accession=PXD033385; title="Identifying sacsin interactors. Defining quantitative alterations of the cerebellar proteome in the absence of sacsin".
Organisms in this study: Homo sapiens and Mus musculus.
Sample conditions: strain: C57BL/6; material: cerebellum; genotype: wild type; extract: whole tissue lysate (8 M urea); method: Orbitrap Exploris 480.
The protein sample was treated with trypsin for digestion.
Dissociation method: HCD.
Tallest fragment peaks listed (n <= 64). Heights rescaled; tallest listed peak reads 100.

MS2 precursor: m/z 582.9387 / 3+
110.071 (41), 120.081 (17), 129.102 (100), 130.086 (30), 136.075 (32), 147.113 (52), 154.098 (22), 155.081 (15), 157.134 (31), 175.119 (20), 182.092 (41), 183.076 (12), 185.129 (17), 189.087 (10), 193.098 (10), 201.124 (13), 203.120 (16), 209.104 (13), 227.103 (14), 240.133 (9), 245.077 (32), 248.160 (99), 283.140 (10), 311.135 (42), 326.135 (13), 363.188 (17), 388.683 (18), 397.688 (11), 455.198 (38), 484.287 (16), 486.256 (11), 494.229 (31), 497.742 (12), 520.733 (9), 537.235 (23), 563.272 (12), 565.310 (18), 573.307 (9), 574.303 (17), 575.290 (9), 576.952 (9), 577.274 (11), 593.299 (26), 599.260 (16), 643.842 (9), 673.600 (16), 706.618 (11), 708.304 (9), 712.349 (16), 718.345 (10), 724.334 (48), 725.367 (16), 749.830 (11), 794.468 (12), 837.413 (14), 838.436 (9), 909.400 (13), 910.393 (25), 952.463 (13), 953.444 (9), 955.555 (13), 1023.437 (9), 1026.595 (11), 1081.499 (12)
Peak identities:
147.113  y_1
248.160  y_2
363.188  y_3
494.229  y_4
593.299  y_5
724.334  y_6
837.413  y_7
952.463  y_8
1081.499  y_9
718.345  y_12++
183.076  b_2
910.393  b_8
129.102  y_1-H2O
130.086  y_1-NH3
575.290  y_5-H2O
155.081  a_2
486.256  internal KEDI
712.349  internal PEKEDI
Sequence: (-17.03)-QAEPEKEDIMVMDTK
Certainty: 0.90
Alternatives: none
Modified residues: cyclisation to pyroglutamate on the N-terminus; Molecular formula: C73H119N17O28S2; Calculated monoisotopic mass: 1745.7852 Da; Error: +5.2 ppm; Cleavages seen: 11 of 14; Order not fixed by the main ion series: Q1-A2, P4-K6